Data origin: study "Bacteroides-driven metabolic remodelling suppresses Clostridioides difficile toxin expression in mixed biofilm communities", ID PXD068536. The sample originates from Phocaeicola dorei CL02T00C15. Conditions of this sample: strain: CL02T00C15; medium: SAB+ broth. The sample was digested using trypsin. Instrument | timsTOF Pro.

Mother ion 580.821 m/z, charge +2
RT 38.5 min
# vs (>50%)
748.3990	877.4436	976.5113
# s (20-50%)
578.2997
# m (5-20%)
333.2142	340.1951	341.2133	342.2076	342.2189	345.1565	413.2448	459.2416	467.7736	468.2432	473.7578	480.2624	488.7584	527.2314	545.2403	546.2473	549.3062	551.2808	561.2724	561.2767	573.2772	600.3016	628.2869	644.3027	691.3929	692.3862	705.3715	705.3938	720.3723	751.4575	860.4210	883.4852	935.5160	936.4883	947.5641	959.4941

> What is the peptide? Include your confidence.
ALVEGINMVSK - near certain

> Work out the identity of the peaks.
y3 at 333.2142; y5 at 578.2997; y6 at 691.3929; y7 at 748.3990; y8 at 877.4436; y9 at 976.5113; y9++ at 488.7584; b4 at 413.2448; y5-NH3 at 561.2724; y8-NH3 at 860.4210; y9-NH3 at 959.4941; int. NMV at 345.1565

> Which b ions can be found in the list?
b4.